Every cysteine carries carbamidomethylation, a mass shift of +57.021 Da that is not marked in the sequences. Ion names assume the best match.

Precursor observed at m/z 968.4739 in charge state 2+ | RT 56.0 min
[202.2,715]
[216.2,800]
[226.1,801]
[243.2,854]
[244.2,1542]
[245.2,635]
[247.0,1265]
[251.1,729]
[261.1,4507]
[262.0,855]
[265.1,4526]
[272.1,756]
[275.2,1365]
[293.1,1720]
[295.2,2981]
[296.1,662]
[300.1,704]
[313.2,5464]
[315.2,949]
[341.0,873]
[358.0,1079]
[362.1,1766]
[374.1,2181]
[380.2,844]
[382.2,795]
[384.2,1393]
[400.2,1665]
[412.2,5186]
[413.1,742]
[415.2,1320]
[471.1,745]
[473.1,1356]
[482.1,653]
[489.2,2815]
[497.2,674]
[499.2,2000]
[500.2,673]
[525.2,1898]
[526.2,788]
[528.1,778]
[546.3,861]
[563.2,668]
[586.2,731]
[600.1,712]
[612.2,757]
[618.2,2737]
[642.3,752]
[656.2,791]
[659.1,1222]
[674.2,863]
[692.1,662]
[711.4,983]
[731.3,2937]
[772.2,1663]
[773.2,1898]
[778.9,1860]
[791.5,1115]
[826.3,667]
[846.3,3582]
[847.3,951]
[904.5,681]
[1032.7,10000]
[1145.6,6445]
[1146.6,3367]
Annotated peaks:
261.1  y(2) +NK
374.1  y(3) +I
489.2  y(4) +D
618.2  y(5) +E
731.3  y(6) +I
846.3  y(7) +D
1145.6  y(9) +IW
778.9  y(13) 2+
293.1  b(2) +EY
380.2  b(3) +S
471.1  y(4)-H2O
275.2  b(2)-H2O
362.1  b(3)-H2O
546.3  b(5)-H2O
674.2  b(6)-H2O
773.2  b(7)-H2O
265.1  a(2)
847.3  y(7) isotope
1146.6  y(9) isotope
First choice: EYSPSQVIWDIEDINK - 99%
Mods: none
Elemental formula: C87H130N20O30
Error: +3.7 ppm
Intensity explained: 42%
Bonds covered: 9 of 15
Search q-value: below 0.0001
From protein: Immunity protein 70 of polymorphic toxin system (zpaN, S5DTL3)
Protein's organism: Bacillus subtilis
Neutral mass: 1934.933 Da
Order not fixed by the main ion series: E1-Y2, P4-V7, I8-W9, N15-K16

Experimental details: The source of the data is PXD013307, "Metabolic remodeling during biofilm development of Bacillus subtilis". In terms of species, the sample is from Bacillus subtilis subsp. subtilis NCIB 3610 = ATCC 6051 = DSM 10. The proteins were cleaved with trypsin. Precursors were fragmented using HCD. The fragment scans are low resolution (about ±0.5 m/z).